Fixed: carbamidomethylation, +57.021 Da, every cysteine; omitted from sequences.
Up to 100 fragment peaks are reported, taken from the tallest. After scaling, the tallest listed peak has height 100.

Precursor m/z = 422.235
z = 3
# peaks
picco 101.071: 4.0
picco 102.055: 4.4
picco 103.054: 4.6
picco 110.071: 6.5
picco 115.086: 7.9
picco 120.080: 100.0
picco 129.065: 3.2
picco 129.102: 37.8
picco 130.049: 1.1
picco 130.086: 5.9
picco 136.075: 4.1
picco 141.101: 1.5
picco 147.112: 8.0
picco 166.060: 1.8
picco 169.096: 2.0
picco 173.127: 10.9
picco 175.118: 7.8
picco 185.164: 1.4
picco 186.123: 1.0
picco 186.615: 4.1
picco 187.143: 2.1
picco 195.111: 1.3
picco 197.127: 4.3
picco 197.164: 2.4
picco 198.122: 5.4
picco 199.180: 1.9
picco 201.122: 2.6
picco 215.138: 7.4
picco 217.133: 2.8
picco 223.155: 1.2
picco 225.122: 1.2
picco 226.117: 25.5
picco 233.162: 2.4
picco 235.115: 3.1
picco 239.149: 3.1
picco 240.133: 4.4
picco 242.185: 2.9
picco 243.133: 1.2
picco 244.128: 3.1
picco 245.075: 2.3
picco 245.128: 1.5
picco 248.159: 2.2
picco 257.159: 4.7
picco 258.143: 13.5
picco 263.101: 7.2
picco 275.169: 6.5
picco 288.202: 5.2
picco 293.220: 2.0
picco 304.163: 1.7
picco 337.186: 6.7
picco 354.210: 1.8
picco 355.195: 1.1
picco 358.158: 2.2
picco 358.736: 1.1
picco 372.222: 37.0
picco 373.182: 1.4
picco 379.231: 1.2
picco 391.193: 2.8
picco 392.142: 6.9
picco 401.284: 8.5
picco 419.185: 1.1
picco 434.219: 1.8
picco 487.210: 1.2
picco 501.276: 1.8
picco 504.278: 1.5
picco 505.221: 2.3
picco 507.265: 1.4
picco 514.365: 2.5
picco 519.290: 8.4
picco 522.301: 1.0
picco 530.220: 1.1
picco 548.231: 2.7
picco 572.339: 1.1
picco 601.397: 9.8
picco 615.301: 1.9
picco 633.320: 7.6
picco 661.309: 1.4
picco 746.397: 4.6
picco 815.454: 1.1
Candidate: LKFDELFPQK (high)
Modifications: none | Elemental formula: C61H93N13O16 | Cleavages seen: 7 of 9 | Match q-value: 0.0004 | Protein: asparagine synthase (glutamine-hydrolyzing) (DASC09_063260, A0AAV5QWQ5) | Protein positions: 522-531 | Observed mass: 1263.683 Da | Residues whose order the peaks leave open: L1-K2, F3-D4
Fragment assignments:
Imm-Q 101.071
Imm-E 102.055
Imm-F 120.080
y1-H2O 129.102
y1-NH3 130.086
y1 147.112
b3-H2O^2 186.123
y3^2 186.615
PQ-CO internal 198.122
EL-CO internal 215.138
FP-CO internal 217.133
EL-H2O internal 225.122
PQ internal 226.117
b2 242.185
EL internal 243.133
b4-NH3^2 244.128
DE internal 245.075
FP internal 245.128
y2-H2O 257.159
y2-NH3 258.143
FD internal 263.101
y2 275.169
y3-H2O 354.210
y3-NH3 355.195
DEL internal 358.158
y3 372.222
FPQ internal 373.182
KFD internal 391.193
FDE internal 392.142
y4-H2O 501.276
b4 504.278
y4 519.290
b5 633.320
b6 746.397

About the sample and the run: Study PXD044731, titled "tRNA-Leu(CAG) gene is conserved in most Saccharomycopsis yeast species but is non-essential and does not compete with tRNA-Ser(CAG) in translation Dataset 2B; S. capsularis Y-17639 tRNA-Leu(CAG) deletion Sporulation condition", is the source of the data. The sample was prepared from Saccharomycopsis capsularis. Conditions of this sample: strain: NRRL Y-17639; genotype: tRNA-Leu(CAG) deletion; material: cells; treatment: sporulation condition; medium: YM agar; time: 24 days at 25 °C. Digestion of the proteins employed trypsin. Acquisition instrument: Q Exactive. These are deconvoluted peaks, so an ion of higher charge, the precursor included, can appear at its 1+ m/z.